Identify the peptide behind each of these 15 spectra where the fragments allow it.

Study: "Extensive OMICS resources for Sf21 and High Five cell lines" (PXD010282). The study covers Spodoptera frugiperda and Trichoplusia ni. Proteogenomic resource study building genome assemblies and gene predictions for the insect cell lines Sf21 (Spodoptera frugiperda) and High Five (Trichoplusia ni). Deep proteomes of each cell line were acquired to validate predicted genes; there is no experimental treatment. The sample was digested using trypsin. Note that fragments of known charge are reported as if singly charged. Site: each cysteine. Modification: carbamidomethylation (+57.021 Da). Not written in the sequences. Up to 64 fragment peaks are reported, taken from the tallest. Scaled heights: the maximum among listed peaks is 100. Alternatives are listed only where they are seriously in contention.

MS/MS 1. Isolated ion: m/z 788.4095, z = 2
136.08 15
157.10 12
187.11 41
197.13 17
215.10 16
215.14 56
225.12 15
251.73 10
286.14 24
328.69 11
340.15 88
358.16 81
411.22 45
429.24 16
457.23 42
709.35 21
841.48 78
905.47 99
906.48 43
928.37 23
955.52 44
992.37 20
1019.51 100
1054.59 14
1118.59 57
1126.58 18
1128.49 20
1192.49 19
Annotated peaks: no assignments
Ranking: none found
Measured neutral mass: 1574.804 Da

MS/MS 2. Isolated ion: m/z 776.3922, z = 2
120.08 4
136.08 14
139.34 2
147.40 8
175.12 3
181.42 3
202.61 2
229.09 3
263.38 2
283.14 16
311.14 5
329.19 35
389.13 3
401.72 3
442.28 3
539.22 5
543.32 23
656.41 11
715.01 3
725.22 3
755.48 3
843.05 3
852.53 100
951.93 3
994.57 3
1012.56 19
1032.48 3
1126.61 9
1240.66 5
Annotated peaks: no assignments
Ranking: unknown
Measured neutral mass: 1550.770 Da

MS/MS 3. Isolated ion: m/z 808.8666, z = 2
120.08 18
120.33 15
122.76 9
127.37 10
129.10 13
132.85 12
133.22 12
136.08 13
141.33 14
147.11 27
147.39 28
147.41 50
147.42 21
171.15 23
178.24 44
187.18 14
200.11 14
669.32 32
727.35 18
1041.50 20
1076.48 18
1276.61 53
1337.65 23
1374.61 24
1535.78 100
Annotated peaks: no assignments
Ranking: no reliable match
Measured neutral mass: 1615.719 Da

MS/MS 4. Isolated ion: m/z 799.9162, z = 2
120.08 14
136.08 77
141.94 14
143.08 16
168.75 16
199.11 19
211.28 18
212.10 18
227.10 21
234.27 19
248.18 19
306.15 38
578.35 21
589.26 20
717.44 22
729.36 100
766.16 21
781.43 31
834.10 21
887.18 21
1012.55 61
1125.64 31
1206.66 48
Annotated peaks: no assignments
Ranking: no reliable match
Measured neutral mass: 1597.818 Da

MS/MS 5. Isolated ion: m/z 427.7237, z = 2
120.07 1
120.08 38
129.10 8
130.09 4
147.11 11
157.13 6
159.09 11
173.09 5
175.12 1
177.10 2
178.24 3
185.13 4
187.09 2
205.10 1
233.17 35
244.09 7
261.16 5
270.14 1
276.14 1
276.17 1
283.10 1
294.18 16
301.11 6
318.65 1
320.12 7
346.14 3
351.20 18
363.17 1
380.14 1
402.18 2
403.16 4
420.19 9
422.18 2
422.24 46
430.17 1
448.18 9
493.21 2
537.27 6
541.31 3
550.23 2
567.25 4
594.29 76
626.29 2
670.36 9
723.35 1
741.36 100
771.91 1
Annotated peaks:
147.11 → y1 +K
294.18 → y2 +F
351.20 → y3 +G
422.24 → y4 +A
537.27 → y5 +D
594.29 → y6 +G
741.36 → y7 +F
261.16 → b2 +IF
129.10 → y1-H2O
130.09 → y1-NH3
276.17 → y2-H2O
723.35 → y7-H2O
233.17 → a2
177.10 → internal FG-CO
205.10 → internal FG
244.09 → internal GDA
301.11 → internal GDAG
320.12 → internal FGD
120.08 → imm. F
Ranking: {"IFGDAGFK": "confident, 99%"}
Precursor error: -0.7 ppm
Share of listed intensity explained: 81%
Measured neutral mass: 853.433 Da
Residues the ladder does not order: none

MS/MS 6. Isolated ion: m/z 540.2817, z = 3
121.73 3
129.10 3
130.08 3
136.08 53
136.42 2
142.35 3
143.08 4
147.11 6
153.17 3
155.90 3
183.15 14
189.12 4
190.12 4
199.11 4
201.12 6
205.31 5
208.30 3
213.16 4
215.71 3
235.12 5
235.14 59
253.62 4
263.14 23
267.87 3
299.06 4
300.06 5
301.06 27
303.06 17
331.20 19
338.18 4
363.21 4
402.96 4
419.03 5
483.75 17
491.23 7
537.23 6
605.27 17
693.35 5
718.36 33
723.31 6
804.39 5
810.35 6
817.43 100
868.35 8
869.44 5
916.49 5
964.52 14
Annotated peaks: no assignments
Ranking: no reliable match
Measured neutral mass: 1617.823 Da

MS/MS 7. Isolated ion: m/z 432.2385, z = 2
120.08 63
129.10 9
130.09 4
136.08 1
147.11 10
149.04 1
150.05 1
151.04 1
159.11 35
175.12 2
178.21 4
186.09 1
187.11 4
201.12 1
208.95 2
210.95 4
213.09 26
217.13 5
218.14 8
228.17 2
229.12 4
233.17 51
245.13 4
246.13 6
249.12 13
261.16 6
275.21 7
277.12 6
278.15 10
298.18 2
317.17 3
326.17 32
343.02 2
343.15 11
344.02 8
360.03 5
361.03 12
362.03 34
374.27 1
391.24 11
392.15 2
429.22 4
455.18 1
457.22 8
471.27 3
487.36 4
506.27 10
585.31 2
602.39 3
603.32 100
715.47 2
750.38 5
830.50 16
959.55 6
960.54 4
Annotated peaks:
147.11 → y1 +K
278.15 → y2 +M
391.24 → y3 +I
506.27 → y4 +D
603.32 → y5 +P
750.38 → y6 +F
261.16 → b2 +LF
129.10 → y1-H2O
130.09 → y1-NH3
585.31 → y5-H2O
233.17 → a2
201.12 → internal DI-CO
213.09 → internal PD
217.13 → internal FP-CO
229.12 → internal DI
245.13 → internal FP
326.17 → internal PDI
120.08 → imm. F
Ranking: {"LFPDIMK": "probable, 90%"}
Precursor error: +0.2 ppm
Share of listed intensity explained: 61%
Measured neutral mass: 862.462 Da
Residues the ladder does not order: none

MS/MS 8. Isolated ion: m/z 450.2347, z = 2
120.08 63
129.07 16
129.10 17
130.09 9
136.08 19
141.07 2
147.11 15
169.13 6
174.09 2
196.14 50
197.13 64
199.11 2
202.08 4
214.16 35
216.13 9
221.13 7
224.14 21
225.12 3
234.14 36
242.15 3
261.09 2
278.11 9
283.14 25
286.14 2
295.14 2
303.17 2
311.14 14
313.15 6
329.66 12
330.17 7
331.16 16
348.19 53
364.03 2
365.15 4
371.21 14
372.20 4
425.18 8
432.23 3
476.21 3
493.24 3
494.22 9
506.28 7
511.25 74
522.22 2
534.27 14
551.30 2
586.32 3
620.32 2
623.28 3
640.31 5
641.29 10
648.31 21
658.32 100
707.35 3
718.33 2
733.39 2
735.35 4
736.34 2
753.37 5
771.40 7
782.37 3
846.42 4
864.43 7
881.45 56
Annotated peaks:
147.11 → y1 +K
234.14 → y2 +S
348.19 → y3 +N
511.25 → y4 +Y
658.32 → y5 +F
329.66 → y5²⁺
771.40 → y6 +I
242.15 → b2 +QI
129.10 → y1-H2O
130.09 → y1-NH3
216.13 → y2-H2O
330.17 → y3-H2O
331.16 → y3-NH3
493.24 → y4-H2O
494.22 → y4-NH3
640.31 → y5-H2O
641.29 → y5-NH3
224.14 → b2-H2O
225.12 → b2-NH3
371.21 → b3-H2O
534.27 → b4-H2O
648.31 → b5-H2O
214.16 → a2
174.09 → internal NS-CO
202.08 → internal NS
278.11 → internal YN
283.14 → internal FY-CO
311.14 → internal FY
365.15 → internal YNS
425.18 → internal FYN
120.08 → imm. F
136.08 → imm. Y
Ranking: {"QIFYNSK": "confident, 98%"}
Precursor error: -0.0 ppm
Share of listed intensity explained: 70%
Measured neutral mass: 898.455 Da
Residues the ladder does not order: none

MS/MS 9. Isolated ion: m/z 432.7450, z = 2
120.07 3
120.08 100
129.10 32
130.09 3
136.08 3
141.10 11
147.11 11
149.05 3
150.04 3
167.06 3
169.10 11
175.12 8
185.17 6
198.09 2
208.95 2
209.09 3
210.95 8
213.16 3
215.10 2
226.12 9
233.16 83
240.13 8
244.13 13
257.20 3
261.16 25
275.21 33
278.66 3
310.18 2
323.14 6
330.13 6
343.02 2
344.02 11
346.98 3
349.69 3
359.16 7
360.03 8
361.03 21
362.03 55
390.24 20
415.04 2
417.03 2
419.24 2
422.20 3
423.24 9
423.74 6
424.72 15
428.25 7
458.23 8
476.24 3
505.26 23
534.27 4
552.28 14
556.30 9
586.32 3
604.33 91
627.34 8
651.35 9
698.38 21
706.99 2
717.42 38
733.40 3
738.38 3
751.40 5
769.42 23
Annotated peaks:
147.11 → y1 +K
275.21 → y2 +K
390.24 → y3 +D
505.26 → y4 +D
604.33 → y5 +V
717.42 → y6 +L
261.16 → b2 +FL
129.10 → y1-H2O
130.09 → y1-NH3
257.20 → y2-H2O
244.13 → y4-H2O²⁺
586.32 → y5-H2O
233.16 → a2
423.74 → precursor-H2O²⁺
185.17 → internal LV-CO
213.16 → internal LV
215.10 → internal VD
330.13 → internal VDD
359.16 → internal DDK
458.23 → internal VDDK
120.08 → imm. F
Ranking: {"FLVDDKK": "probable, 95%"}
Precursor error: +0.2 ppm
Share of listed intensity explained: 61%
Measured neutral mass: 863.475 Da
Residues the ladder does not order: none

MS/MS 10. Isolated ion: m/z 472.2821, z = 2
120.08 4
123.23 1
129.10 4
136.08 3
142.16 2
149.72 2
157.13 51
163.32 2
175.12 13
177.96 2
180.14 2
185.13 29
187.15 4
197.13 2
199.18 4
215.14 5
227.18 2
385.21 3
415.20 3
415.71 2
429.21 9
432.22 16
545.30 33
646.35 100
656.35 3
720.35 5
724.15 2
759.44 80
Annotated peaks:
175.12 → y1 +R
432.22 → y3 +QE
545.30 → y4 +L
646.35 → y5 +T
759.44 → y6 +I
185.13 → b2 +AL
415.20 → y3-NH3
157.13 → a2
187.15 → internal IT-CO
197.13 → internal IT-H2O
199.18 → internal LI-CO
215.14 → internal IT
227.18 → internal LI
Ranking: {"ALITLQER": "probable, 90%"}
Precursor error: -0.2 ppm
Share of listed intensity explained: 88%
Measured neutral mass: 942.550 Da
Residues the ladder does not order: A1-L2, Q6-E7

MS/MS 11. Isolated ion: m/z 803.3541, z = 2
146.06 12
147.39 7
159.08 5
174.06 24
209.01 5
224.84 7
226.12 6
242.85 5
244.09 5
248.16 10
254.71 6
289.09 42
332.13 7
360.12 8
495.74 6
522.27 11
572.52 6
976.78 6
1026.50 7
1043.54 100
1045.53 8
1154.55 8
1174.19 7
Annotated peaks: no assignments
Ranking: unknown
Measured neutral mass: 1604.694 Da

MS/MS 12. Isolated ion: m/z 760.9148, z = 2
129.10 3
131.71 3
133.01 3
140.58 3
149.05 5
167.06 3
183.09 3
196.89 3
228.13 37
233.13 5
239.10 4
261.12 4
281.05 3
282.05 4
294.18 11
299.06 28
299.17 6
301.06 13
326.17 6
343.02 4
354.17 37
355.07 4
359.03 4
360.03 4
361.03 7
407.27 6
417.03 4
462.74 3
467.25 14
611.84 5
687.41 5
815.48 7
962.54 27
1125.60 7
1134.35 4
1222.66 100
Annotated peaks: no assignments
Ranking: unassigned
Measured neutral mass: 1519.815 Da

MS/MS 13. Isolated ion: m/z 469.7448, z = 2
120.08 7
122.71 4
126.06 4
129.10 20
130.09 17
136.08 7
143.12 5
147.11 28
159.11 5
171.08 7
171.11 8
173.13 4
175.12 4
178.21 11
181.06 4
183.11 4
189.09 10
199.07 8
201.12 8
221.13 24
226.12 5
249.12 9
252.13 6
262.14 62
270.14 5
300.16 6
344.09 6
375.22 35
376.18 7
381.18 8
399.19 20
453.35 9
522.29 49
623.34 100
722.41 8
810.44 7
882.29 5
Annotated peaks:
147.11 → y1 +K
262.14 → y2 +D
375.22 → y3 +L
522.29 → y4 +F
623.34 → y5 +T
722.41 → y6 +V
129.10 → y1-H2O
130.09 → y1-NH3
199.07 → b2-H2O
399.19 → b4-H2O
189.09 → a2
173.13 → internal VT-CO
183.11 → internal VT-H2O
201.12 → internal VT
221.13 → internal TF-CO
249.12 → internal TF
120.08 → imm. F
Ranking: {"ESVTFLDK": "confident, 98%"}
Precursor error: -0.7 ppm
Share of listed intensity explained: 77%
Measured neutral mass: 937.475 Da
Residues the ladder does not order: E1-S2

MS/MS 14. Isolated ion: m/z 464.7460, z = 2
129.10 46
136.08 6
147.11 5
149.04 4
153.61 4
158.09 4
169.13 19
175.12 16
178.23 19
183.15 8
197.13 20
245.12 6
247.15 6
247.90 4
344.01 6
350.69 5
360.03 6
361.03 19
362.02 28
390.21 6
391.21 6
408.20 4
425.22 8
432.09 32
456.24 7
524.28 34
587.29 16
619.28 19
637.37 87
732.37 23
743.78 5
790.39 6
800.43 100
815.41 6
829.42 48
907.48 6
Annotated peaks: no assignments
Ranking: not identified
Measured neutral mass: 927.477 Da

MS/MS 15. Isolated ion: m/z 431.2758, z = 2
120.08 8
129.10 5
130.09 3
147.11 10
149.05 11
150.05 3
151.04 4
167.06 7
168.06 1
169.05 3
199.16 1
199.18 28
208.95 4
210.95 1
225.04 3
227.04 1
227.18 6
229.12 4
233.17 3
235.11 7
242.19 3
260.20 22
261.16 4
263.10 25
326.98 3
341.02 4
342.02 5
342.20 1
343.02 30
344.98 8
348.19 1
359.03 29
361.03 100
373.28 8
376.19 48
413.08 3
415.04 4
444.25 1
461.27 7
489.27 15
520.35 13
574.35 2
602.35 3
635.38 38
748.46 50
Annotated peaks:
147.11 → y1 +K
260.20 → y2 +L
373.28 → y3 +L
520.35 → y4 +F
635.38 → y5 +D
748.46 → y6 +L
227.18 → b2 +IL
342.20 → b3 +D
489.27 → b4 +F
602.35 → b5 +L
129.10 → y1-H2O
130.09 → y1-NH3
242.19 → y2-H2O
199.18 → a2
461.27 → a4
376.19 → internal LDF
120.08 → imm. F
Ranking: {"ILDFLLK": "probable, 95%"}
Precursor error: -0.1 ppm
Share of listed intensity explained: 50%
Measured neutral mass: 860.537 Da
Residues the ladder does not order: none